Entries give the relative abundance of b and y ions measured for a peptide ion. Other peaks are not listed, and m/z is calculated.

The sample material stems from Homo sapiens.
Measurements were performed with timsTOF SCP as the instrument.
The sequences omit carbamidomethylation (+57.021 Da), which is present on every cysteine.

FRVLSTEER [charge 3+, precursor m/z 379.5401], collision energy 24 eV
[
(304.162 74) "y2"
(304.177 73) "b2"
(403.245 100) "b3"
(433.204 86) "y3"
(516.329 82) "b4"
(534.252 89) "y4"
(603.361 59) "b5"
(621.284 48) "y5"
(704.409 39) "b6"
]

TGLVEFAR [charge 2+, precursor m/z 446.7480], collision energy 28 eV
[
(246.156 31) "y2"
(272.160 53) "b3"
(393.224 36) "y3"
(522.267 100) "y4"
(621.336 71) "y5"
(734.420 33) "y6"
(791.441 28) "y7"
]

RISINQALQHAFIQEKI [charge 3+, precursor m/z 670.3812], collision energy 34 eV
[
(260.197 56) "y2"
(356.709 44) "b6^2+"
(389.229 45) "y6^2+"
(470.309 27) "b4"
(493.277 47) "y8^2+"
(517.298 50) "y4"
(581.328 100) "b10^2+"
(616.847 45) "b11^2+"
(690.381 35) "b12^2+"
(712.410 27) "b6"
(713.396 37) "y12^2+"
(746.923 72) "b13^2+"
(770.418 26) "y13^2+"
(777.451 33) "y6"
(783.447 55) "b7"
(848.488 41) "y7"
(875.473 66) "b15^2+"
(896.531 43) "b8"
(1024.590 33) "b9"
]